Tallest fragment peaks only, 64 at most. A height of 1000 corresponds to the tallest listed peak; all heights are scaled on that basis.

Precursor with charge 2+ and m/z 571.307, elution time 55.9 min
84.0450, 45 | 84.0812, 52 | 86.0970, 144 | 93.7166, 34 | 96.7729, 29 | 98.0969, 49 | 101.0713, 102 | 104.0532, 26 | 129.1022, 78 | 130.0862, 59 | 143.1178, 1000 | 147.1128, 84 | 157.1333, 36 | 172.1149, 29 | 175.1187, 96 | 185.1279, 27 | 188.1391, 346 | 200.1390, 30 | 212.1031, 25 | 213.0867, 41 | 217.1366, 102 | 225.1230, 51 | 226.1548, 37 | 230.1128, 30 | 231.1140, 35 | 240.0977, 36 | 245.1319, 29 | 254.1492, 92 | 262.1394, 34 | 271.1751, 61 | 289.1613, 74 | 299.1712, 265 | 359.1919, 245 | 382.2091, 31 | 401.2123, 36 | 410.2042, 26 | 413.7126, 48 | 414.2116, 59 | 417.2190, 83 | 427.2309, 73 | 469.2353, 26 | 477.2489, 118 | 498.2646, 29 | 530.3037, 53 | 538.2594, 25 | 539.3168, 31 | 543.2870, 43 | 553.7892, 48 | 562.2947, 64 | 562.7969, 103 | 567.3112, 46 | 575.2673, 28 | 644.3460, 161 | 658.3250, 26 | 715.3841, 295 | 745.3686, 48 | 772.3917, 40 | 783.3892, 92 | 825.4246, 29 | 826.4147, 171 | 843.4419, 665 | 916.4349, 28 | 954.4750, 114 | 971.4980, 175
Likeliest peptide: (cam)-LQQANLQNR [0.80]
Assignments:
  84.0450 imm(Q-17)
  86.0970 imm(L/I)
  101.0713 imm(Q)
  143.1178 a1
  175.1187 y1
  271.1751 a2
  289.1613 y2
  299.1712 b2
  410.2042 b3-17
  413.7126 y7-17(2+)
  417.2190 y3
  427.2309 b3
  498.2646 b4
  530.3037 y4
  562.7969 precursor-17(2+)
  644.3460 y5
  715.3841 y6
  826.4147 y7-17
  843.4419 y7
  954.4750 y8-17
  971.4980 y8

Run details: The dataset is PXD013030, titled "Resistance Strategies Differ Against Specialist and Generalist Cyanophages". The proteins were cleaved with trypsin. Mass spectrometer Q Exactive, fragmentation HCD.